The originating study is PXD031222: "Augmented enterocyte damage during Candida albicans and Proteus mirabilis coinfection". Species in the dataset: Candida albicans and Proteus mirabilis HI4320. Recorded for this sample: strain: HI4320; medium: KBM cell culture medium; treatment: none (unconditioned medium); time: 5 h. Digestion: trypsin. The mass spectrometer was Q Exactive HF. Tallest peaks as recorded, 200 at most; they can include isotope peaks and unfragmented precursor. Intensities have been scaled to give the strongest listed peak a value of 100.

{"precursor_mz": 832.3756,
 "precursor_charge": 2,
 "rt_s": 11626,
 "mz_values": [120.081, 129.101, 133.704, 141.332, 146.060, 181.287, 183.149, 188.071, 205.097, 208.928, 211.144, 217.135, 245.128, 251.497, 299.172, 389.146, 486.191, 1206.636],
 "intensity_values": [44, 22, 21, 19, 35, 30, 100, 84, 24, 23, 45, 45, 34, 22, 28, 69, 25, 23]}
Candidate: [Gln->pyro-Glu]-QYNPFLQDEMPIW
Chance of being right: 0.90
Modifications: cyclisation to pyroglutamate on the N-terminus | Molecular formula: C79H106N16O22S | Precursor mass error: -1.3 ppm | Explained intensity: 23% | Cleavages seen: 3 of 12 | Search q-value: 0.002 | Taxon: Proteus mirabilis | Observed mass: 1662.737 Da | Order taken from the database: Q1-N3, F5-I12
Marked peaks: 205.10 is y1 | 389.15 is b3 | 486.19 is b4 | 120.08 is Imm-F